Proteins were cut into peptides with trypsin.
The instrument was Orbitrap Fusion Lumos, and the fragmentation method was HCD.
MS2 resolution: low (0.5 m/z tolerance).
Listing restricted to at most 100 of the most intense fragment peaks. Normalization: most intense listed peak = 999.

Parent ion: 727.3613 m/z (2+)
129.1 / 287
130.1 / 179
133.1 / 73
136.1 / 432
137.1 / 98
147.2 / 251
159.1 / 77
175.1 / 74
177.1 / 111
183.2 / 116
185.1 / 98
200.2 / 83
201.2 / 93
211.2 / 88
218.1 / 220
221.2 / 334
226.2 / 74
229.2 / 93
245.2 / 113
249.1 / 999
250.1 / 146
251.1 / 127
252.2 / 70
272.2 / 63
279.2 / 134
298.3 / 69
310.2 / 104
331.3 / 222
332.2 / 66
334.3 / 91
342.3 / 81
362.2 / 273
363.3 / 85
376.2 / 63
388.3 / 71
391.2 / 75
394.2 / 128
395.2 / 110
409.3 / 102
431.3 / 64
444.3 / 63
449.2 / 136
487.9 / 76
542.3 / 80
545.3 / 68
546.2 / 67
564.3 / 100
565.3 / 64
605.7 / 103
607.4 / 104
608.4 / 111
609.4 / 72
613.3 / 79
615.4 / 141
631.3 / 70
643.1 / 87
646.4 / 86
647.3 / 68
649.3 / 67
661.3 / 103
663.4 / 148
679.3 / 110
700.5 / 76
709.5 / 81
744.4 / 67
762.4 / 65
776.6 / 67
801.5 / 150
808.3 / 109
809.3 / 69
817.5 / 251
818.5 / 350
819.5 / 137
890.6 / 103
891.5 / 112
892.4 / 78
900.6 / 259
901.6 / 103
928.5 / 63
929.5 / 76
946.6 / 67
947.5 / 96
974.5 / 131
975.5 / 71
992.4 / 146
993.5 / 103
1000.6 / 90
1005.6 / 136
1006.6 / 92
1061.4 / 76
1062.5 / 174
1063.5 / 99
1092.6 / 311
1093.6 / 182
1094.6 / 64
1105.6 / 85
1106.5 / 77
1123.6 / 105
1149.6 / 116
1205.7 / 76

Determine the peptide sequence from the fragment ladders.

For precursor m/z 727.3613 and charge 2+: neutral mass 1452.708 Da.

y series read C-terminus first; origin at water plus a proton (19.018):
y1 147.2: +128.2 = K/Q
y2 218.1: +70.9 = A
y3 331.3: +113.2 = L/I
y4 444.3: +113.0 = L/I
y5 545.3: +101.0 = T
y6 646.4: +101.1 = T
y8 890.6: +244.2 = a gap consistent with D + E, or F + P, or L/I + M, or M(+15.99) + P
y9 1005.6: +115.0 = D
y10 1092.6: +87.0 = S
y11 1205.7: +113.1 = L/I
What is left from the last y ion to MH+: 248.0 = a gap consistent with F + T, or M(+15.99) + T

b ladder from the N-terminus, baseline proton = 1.007:
b2 249.1: +248.1 = a gap consistent with F + T, or M(+15.99) + T
b3 362.2: +113.1 = L/I
b4 449.2: +87.0 = S
b5 564.3: +115.1 = D
b6 679.3: +115.0 = D
b7 808.3: +129.0 = E
b? 1123.6: +315.3 = a gap consistent with E + W
Subtract the last b ion from the whole peptide (MH+, less water): 312.1 = perhaps R + R

Sequence with mass gaps: {248.1}LSDDETTLLA(K/Q). L is written for L/I.

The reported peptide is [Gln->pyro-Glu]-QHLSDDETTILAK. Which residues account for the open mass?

Gap 248.1 -> [Gln->pyro-Glu]-QH (248.091)
Total: 1452.710 Da calculated, 1452.708 Da from the precursor.

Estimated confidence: 99%
Assignments:
ion	m/z
y1-H2O	129.1
y1	147.2
y2-H2O	200.2
y2-NH3	201.2
y2	218.1
a2	221.2
b2	249.1
y3	331.3
a3	334.3
b3	362.2
b3 M+1	363.3
y7++	388.3
b4-H2O	431.3
y4	444.3
b4	449.2
y5	545.3
b5	564.3
y6	646.4
b6-H2O	661.3
b6	679.3
b7	808.3
b7 M+1	809.3
y8	890.6
b8-H2O	891.5
b9-H2O	992.4
y9	1005.6
y9 M+1	1006.6
y10	1092.6
y10 M+1	1093.6
b10-H2O	1105.6
b10	1123.6
y11	1205.7